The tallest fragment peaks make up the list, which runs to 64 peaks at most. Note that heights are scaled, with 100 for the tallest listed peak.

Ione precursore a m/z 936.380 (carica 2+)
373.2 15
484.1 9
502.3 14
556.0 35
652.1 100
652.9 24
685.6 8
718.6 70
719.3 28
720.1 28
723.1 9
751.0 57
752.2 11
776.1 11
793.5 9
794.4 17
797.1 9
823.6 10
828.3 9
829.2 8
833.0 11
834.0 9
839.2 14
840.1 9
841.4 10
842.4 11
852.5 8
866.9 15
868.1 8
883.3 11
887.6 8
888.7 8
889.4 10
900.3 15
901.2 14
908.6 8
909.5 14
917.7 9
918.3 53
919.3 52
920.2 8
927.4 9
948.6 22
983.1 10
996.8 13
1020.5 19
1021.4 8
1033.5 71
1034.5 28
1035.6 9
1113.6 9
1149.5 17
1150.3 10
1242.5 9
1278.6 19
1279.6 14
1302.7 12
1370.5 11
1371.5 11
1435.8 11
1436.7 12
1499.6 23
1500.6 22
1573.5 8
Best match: VAEYMEEMEEEEPEK
Match confidence: strong
Chemical formula: C78H118N16O33S2; Calculated monoisotopic mass: 1870.7489 Da; Bonds covered: 6 of 14; From protein: Large ribosomal subunit protein uL18 C-terminal eukaryotes domain-containing protein (CHLRE_14g621450v5, A8HP55); Observed mass: 1870.745 Da; Specificity: one end was not made by the enzyme; Stretches of unproven order: V1-M5, P13-K15
Fragment ions: y(3) (373.2) | y(4) (502.3) | y(7) (889.4) | y(8) (1020.5) | y(9) (1149.5) | y(10) (1278.6) | b(7) (852.5) | b(11) (1370.5) | b(12) (1499.6) | precursor-H2O++ (927.4) | y(8) isotope (1021.4) | y(10) isotope (1279.6) | b(11) isotope (1371.5) | b(12) isotope (1500.6)

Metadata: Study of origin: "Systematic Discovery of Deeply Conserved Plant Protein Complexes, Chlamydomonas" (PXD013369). The biological source of the sample is Chlamydomonas reinhardtii. The sample: run type: fraction series; strain: UTEX 2337 (cell wall-less); material: whole cells; extract: nuclear extract (CelLytic PN kit); method: size exclusion fractionation (BioSep-SEC-s4000), Orbitrap Fusion; fraction: 14. Protease for the digest: trypsin. Fragment m/z values are accurate only to about 0.5.